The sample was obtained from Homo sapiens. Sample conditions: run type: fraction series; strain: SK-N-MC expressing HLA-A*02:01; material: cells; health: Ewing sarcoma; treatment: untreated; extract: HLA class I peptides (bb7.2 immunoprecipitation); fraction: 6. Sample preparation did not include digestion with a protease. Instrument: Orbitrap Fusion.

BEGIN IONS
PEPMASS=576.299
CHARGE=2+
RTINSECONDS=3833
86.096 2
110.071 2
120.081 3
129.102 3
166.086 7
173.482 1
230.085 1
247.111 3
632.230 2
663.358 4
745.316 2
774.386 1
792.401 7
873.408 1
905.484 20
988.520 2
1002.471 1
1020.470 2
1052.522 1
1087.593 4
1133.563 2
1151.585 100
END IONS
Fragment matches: y5 663.358; y6 792.401; y7 905.484; y8 1052.522; b2 247.111; y6-H2O 774.386; y8-CH4SO 988.520; parent 1151.585; Imm-L/I 86.096; Imm-F 120.081
Top candidate: VM(ox)LENFRNL
Estimated confidence: 99%
Formula: C50H82N14O15S
Theoretical neutral mass: 1150.5805 Da
Backbone bonds with an ion: 4 of 8
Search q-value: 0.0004
Neutral mass: 1150.583 Da